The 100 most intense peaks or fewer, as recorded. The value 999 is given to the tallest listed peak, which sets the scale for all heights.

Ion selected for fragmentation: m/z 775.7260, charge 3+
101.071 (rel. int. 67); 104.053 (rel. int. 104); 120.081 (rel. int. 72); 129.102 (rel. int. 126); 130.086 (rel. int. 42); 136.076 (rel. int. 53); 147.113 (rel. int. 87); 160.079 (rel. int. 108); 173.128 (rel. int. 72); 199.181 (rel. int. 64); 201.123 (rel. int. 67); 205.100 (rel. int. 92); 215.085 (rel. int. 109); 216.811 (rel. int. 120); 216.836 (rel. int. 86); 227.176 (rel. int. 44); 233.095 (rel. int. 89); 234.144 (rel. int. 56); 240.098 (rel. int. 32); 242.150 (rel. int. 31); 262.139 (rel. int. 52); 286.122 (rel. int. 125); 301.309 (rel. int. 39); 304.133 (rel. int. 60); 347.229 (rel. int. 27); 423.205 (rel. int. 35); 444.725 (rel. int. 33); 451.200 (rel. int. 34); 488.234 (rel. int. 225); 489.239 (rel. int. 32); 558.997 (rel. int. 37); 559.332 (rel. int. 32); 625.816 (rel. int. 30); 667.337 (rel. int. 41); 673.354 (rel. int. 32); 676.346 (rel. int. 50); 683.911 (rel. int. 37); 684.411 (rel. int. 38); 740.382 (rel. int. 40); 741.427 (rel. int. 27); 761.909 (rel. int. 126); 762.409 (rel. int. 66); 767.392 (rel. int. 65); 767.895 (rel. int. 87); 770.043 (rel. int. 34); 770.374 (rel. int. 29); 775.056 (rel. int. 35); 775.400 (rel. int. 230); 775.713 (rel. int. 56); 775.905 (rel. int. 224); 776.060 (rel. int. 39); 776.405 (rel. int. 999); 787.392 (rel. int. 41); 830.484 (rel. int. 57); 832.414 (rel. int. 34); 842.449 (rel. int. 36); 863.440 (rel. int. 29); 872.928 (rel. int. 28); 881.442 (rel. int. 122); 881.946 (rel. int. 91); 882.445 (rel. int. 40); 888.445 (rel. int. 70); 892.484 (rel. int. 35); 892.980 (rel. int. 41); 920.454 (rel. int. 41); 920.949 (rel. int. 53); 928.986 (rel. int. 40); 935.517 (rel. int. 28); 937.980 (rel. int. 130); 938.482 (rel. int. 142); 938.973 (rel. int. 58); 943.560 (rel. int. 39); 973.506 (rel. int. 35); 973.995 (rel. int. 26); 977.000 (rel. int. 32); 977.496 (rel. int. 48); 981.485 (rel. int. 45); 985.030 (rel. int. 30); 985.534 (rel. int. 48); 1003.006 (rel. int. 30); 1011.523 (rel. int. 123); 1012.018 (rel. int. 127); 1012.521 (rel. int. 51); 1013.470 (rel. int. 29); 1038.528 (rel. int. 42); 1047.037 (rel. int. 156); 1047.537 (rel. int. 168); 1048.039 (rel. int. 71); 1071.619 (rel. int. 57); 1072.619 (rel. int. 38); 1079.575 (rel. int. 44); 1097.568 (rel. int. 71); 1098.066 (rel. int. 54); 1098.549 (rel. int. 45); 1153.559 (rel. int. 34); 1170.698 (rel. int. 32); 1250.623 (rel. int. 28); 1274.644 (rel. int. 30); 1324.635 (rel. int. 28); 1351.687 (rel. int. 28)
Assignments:
- y1 +K, 147.113
- y2 +D, 262.139
- y4 +PE, 488.234
- y6 +GK, 673.354
- y7 +N, 787.392
- y8 +T, 888.445
- y8^2+, 444.725
- y14^2+, 767.392
- y16^2+ +VE, 881.442
- y17^2+ +I, 937.980
- y18^2+ +F, 1011.523
- y19^2+ +A, 1047.037
- y20^2+ +T, 1097.568
- b2 +MT, 233.095
- b3 +A, 304.133
- b4 +F, 451.200
- b12, 1324.635
- y1-H2O, 129.102
- y1-NH3, 130.086
- y11-NH3, 1098.549
- y16-NH3^2+, 872.928
- y17-H2O^2+, 928.986
- y18-NH3^2+, 1003.006
- y19-NH3^2+, 1038.528
- b2-H2O, 215.085
- b3-H2O, 286.122
- a2, 205.100
- a4, 423.205
- parent-NH3^3+, 770.043
- Imm-M, 104.053
- Imm-F, 120.081
- y4 isotope, 489.239
- y14^2+ isotope, 767.895
- parent-NH3^3+ isotope, 770.374
- y16^2+ isotope, 881.946
- y16^2+ 2nd isotope, 882.445
- y17^2+ isotope, 938.482
- y18^2+ isotope, 1012.018
- y18^2+ 2nd isotope, 1012.521
- y19^2+ isotope, 1047.537
- y19^2+ 2nd isotope, 1048.039
- y20^2+ isotope, 1098.066
ID: MTAFIVERDFGGITNGKPEDK
Probability: 99%
Mass error: +3.9 ppm; Matched intensity: 45%; Cleavages seen: 13 of 20; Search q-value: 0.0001; Organism: Mus musculus; Observed mass: 2324.156 Da; Residues the ladder does not order: V6-E7, R8-G12, G16-K17, P18-E19

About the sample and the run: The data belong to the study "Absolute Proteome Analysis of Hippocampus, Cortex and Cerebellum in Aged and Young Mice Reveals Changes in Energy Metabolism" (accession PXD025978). organism=Mus musculus. Recorded for this sample: strain: C57BL/10J; extract: SDS lysate, MED FASP LysC and trypsin digest. The proteins were cleaved with trypsin. MS2 spectra: HCD, acquired on Q Exactive HF.